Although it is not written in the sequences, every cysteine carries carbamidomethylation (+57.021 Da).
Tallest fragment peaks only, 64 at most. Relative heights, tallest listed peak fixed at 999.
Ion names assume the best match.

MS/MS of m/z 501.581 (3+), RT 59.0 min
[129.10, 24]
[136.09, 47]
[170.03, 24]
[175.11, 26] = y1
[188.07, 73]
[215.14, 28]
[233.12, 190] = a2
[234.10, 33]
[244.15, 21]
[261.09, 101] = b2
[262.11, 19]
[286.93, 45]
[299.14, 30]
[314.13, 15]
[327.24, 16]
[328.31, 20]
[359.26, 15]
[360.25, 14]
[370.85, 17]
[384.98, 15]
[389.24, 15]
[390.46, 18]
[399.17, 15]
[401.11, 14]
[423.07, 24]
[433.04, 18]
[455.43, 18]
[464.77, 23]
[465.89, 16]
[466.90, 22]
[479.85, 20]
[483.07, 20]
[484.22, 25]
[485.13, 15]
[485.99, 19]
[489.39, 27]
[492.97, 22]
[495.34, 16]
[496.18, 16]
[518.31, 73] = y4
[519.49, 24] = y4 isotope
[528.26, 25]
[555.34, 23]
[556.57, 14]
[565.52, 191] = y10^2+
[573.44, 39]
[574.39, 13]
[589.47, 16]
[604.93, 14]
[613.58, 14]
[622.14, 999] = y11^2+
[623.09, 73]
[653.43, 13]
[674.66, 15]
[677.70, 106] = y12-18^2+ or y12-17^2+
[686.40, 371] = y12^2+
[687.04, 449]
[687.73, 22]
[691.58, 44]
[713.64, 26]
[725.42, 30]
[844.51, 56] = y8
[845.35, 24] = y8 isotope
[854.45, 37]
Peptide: MELERPGGN(+0.98)EITR
Confidence in the match: 0.85
Competing matches: none in contention
Chemical formula: C61H103N19O23S
Monoisotopic mass: 1501.7195 Da
Bonds covered: 6 of 12
Protein match: Fibrinogen alpha chain (FGA, P02671)
Location: 259-271
Order not shown by the fragments: E4-R5, P6-N9, E10-T12

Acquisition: Taxonomy: Homo sapiens. Sample details: material: neuron-derived exosomes from blood plasma; extract: L1CAM immunocapture, S-trap tryptic digest. Proteolysis was carried out with trypsin. The measurements used Orbitrap Fusion as the mass spectrometer and HCD for fragmentation. Low-resolution MS/MS; allow 0.5 m/z on fragment masses.